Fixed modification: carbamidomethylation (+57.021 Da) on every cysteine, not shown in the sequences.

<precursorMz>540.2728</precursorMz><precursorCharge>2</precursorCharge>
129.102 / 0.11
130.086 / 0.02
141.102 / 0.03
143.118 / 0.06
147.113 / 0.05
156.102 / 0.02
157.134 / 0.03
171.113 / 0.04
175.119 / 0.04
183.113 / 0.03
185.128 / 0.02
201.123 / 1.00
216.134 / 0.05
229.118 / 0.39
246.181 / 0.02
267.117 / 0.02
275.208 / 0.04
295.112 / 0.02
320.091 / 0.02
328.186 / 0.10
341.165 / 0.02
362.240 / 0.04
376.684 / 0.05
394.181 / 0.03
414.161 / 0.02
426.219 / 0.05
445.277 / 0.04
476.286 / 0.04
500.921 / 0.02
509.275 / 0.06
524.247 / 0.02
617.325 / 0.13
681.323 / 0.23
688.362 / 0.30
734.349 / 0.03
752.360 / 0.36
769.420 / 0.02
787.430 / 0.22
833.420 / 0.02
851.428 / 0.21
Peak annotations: y1 at 147.113, y2 at 275.208, y3 at 362.240, y4 at 509.275, y6 at 681.323, y6++ at 341.165, y7 at 752.360, y7++ at 376.684, y8 at 851.428, y8++ at 426.219, b2 at 229.118, b3 at 328.186, y1-H2O at 129.102, y1-NH3 at 130.086, y4-CH4SO at 445.277, y6-CH4SO at 617.325, y7-CH4SO at 688.362, y7-H2O at 734.349, y8-CH4SO at 787.430, y8-H2O at 833.420, a2 at 201.123, internal-VA-CO at 143.118, internal-VA at 171.113, internal-SK at 216.134, internal-GDM[Oxidation] at 320.091
Likeliest peptide: DIVAGDM[Oxidation]SKK 99%
Molecular formula: C44H78N12O17S | Theoretical neutral mass: 1078.5329 Da | Protein's organism: Homo sapiens | Residues whose order the peaks leave open: D1-I2, G5-D6

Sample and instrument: The sample analysed here came from Homo sapiens. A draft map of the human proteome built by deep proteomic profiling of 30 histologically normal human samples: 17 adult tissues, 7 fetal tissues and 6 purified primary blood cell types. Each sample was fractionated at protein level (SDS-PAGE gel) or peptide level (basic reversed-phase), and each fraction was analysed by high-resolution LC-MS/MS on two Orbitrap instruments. Conditions of this sample: clinical group: histologically normal; time: adult; material: B cells; extract: SDS-PAGE gel protein fractionation; method: gel fractionation, LTQ Orbitrap Elite; fraction: 14. The proteins were cleaved with trypsin. Spectra were acquired by HCD fragmentation.